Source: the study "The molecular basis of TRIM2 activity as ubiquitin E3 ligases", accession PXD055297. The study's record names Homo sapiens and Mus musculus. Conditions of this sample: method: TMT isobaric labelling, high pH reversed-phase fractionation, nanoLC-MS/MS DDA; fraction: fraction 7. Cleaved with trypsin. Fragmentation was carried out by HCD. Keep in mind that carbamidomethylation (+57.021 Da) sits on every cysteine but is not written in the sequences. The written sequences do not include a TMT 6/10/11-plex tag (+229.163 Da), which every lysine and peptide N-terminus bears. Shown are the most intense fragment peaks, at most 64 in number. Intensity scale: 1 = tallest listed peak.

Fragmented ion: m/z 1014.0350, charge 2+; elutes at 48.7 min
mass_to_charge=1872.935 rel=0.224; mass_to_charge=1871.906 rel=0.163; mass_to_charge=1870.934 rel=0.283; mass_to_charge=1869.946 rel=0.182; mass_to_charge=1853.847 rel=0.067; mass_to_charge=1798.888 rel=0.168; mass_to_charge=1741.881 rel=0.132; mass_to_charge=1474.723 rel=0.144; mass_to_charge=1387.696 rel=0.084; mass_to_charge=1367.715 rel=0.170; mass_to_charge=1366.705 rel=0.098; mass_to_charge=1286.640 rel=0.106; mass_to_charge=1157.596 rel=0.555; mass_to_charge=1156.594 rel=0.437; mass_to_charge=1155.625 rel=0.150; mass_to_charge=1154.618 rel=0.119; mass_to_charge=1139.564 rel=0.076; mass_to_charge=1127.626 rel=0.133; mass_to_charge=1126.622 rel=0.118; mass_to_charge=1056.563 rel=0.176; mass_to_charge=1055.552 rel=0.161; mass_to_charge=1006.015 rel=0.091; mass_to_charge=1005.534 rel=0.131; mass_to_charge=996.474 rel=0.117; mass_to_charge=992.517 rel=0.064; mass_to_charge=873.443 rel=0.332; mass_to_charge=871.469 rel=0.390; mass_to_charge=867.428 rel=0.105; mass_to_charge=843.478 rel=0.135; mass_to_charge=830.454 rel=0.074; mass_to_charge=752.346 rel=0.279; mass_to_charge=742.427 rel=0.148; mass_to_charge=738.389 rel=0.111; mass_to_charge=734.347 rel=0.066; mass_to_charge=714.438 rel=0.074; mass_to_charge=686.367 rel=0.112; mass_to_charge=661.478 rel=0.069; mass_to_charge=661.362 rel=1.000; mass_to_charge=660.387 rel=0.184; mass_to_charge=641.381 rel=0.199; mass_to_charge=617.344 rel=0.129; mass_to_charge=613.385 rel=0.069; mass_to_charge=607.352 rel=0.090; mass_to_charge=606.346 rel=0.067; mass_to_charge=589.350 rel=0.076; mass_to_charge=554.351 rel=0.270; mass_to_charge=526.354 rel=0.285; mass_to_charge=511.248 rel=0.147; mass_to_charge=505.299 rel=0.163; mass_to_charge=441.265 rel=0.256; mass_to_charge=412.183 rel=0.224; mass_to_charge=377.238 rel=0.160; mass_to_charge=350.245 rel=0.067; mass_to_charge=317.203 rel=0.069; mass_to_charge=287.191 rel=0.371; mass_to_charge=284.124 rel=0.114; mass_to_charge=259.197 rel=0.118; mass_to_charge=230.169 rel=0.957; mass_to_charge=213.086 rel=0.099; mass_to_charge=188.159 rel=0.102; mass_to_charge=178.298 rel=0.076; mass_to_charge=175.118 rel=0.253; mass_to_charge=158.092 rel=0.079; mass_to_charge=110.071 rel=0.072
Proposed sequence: GPGLSTEPSVPDAQVSTR, 0.99
Error: +1.0 ppm
From protein: 28S rRNA (cytosine-C(5))-methyltransferase (Nop2, Q922K7)
Position in protein: 641-658
Residues the ladder does not order: P2-G3, P8-S9, P11-D12, A13-T17
Explained peaks: y6 = 661.36, intact tag = 230.17, y11 isotope = 1157.60, y11 = 1156.59, b7 = 871.47, b1 = 287.19, y8 = 873.44, a4 = 526.35, b4 = 554.35, b3 = 441.27, y1 = 175.12, PDAQ internal = 412.18, b5 = 641.38, b9 isotope = 1056.56, b9 = 1055.55, b10 isotope = 1155.63, b6 = 742.43, PDAQV internal = 511.25, a7 = 843.48, a10 isotope = 1127.63, b10 = 1154.62, a1 = 259.20, a10 = 1126.62, PDA internal = 284.12, b12 = 1366.71, y1-NH3 = 158.09, y11-NH3 = 1139.56, a6 = 714.44, a5 = 613.39